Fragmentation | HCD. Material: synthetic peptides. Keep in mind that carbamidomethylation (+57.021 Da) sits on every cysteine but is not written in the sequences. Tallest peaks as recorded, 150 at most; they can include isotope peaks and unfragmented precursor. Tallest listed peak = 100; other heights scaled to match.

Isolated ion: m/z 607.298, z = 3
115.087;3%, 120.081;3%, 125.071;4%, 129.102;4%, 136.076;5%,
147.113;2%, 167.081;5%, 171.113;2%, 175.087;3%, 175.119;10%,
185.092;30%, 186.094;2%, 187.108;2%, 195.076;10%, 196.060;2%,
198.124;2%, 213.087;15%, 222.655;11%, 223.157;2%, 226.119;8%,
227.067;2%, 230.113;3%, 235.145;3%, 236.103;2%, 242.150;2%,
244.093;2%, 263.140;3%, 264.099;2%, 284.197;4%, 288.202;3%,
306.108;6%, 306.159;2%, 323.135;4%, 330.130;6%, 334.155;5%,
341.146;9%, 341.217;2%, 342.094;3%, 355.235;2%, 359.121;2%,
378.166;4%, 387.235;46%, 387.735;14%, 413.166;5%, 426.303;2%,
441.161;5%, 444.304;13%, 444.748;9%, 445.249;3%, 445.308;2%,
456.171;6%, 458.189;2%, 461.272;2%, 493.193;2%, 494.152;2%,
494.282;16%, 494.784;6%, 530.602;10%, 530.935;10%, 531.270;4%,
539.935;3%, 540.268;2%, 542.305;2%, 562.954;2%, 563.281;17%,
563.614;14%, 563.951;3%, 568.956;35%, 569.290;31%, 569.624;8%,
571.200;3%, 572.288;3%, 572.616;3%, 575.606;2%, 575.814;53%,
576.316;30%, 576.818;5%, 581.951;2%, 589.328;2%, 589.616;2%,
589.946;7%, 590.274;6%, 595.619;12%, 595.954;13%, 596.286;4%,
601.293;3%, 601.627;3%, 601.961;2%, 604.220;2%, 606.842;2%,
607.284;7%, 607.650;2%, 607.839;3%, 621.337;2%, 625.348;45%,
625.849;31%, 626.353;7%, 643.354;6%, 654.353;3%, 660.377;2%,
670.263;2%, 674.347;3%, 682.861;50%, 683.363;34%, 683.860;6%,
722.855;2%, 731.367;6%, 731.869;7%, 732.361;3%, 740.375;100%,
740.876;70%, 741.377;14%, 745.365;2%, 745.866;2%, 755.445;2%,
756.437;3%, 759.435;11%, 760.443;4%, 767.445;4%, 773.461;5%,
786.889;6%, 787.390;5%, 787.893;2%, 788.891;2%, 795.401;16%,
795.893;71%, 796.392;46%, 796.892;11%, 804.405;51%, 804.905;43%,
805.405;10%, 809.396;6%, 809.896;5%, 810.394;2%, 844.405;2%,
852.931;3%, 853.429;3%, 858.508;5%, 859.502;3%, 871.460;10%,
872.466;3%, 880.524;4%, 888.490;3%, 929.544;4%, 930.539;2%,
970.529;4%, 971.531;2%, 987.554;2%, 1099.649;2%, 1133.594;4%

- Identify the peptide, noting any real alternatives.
  DPQDDVYVDITDRLR
Probability: 99%

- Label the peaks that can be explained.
  136.08  imm Y
175.12  y1
185.09  a2
186.09  a2 M+1
195.08  b2-H2O
198.12  internal-PQ-CO
213.09  b2
222.66  y3 2+
223.16  y3 2+ M+1
226.12  internal-PQ
235.15  internal-VY-CO
244.09  internal-QD
263.14  internal-VY
288.20  y2
323.14  b3-H2O
330.13  internal-DDV
341.15  b3
359.12  internal-QDD
378.17  internal-DVY
387.24  y6 2+
387.74  y6 2+ M+1
444.30  y3
444.75  y7 2+
445.25  y7 2+ M+1
445.31  y3 M+1
456.17  b4
458.19  internal-QDDV
493.19  internal-DDVY
494.28  y8 2+
494.78  y8 2+ M+1
542.31  y4-NH3
568.96  y14 3+
569.29  y14 3+ M+1
569.62  y14 3+ M+2
571.20  b5
575.81  y9 2+
576.32  y9 2+ M+1
576.82  y9 2+ M+2
601.29  precursor-H2O 3+
601.63  precursor-H2O 3+ M+1
601.96  precursor-H2O 3+ M+2
625.35  y10 2+
625.85  y10 2+ M+1
626.35  y10 2+ M+2
643.35  y5-NH3
660.38  y5
670.26  b6
674.35  y11-NH3 2+
682.86  y11 2+
683.36  y11 2+ M+1
683.86  y11 2+ M+2
731.37  y12-H2O 2+
731.87  y12-H2O 2+ M+1
740.38  y12 2+
740.88  y12 2+ M+1
741.38  y12 2+ M+2
755.45  y6-H2O
756.44  y6-NH3
773.46  y6
795.40  y13-H2O 2+
795.89  y13-NH3 2+
796.39  y13-NH3 2+ M+1
796.89  y13-NH3 2+ M+2
804.41  y13 2+
804.91  y13 2+ M+1
805.41  y13 2+ M+2
852.93  y14 2+
853.43  y14 2+ M+1
871.46  y7-NH3
872.47  y7-NH3 M+1
888.49  y7
970.53  y8-NH3
971.53  y8-NH3 M+1
987.55  y8
1133.59  y9-NH3